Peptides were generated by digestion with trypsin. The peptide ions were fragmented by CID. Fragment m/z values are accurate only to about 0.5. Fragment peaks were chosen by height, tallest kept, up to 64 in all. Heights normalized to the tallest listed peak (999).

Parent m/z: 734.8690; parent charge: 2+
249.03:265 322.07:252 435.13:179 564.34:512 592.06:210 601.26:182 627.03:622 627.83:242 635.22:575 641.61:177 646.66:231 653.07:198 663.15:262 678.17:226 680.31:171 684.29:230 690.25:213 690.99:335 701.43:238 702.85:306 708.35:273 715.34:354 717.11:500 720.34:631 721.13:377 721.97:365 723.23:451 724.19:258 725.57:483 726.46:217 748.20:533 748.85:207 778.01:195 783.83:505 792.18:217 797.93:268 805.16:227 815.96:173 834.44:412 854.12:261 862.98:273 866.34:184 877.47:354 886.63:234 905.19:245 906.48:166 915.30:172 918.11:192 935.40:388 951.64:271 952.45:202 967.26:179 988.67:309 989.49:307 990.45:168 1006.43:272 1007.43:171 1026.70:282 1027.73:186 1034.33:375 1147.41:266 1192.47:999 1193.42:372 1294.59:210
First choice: YIDAEELAEIFR
Probability: 0.99
Mods: none
Formula: C67H101N15O22
Matched intensity: 35%
Bond coverage: 9 of 11
Cleavage: one end was not made by the enzyme
Order not shown by the fragments: Y1-I2, D3-A4
Fragment matches: a(2) at 249.03, y(2) at 322.07, y(3) at 435.13, y(4) at 564.34, b(5) at 592.06, y(5) at 635.22, parent-H2O²⁺ at 725.57, y(6) at 748.20, b(7) at 834.44, y(7) at 877.47, b(8) at 905.19, y(8) at 1006.43, y(8) isotope at 1007.43, b(9) at 1034.33, b(10) at 1147.41, y(10) at 1192.47, y(10) isotope at 1193.42, b(11) at 1294.59